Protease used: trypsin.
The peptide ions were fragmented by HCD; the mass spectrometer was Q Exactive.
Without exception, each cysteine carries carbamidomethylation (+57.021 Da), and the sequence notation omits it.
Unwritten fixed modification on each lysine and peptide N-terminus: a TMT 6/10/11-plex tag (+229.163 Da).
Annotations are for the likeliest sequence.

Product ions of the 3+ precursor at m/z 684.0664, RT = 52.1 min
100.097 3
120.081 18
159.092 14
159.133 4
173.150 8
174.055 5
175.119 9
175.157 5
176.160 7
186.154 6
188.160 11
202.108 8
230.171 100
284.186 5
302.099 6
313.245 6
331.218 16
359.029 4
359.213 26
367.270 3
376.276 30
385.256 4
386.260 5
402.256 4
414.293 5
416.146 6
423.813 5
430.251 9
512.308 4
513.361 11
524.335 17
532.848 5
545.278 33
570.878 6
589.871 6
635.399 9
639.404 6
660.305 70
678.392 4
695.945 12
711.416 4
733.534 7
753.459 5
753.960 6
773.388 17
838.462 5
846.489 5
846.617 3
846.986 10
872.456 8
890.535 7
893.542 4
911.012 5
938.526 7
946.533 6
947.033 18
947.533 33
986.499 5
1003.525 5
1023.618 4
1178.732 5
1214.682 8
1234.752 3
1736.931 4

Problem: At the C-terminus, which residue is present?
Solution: Lysine (K)

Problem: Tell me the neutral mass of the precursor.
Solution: 2049.177 Da [(m/z − 1.00728) × 3].

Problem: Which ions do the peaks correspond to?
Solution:
159.09  imm(W)
230.17  intact tag
302.10  int. ADD
331.22  a1
359.21  b1
367.27  y2²⁺
376.28  y1
402.26  a2
423.81  y3²⁺
430.25  b2
524.34  y4-NH3²⁺
532.85  y4²⁺
545.28  b3
589.87  y5²⁺
639.40  y6²⁺
660.31  b4
678.39  precursor-NH3³⁺
695.95  y7²⁺
733.53  y2
753.46  y8²⁺
753.96  y8²⁺ 13C
773.39  b5
846.49  y10²⁺
846.62  y3
872.46  b6
986.50  b7
1178.73  y5

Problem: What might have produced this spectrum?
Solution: {"EADDIVNW(diox)LKK": "probable"}

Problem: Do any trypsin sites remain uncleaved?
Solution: Missed cleavages: 1; C-terminal to K10.

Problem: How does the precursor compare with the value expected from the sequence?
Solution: Calculated m/z: 684.0644; error: +2.9 ppm.

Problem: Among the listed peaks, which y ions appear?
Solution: y1, y2, y3, y4, y5, y6, y7, y8 and y10.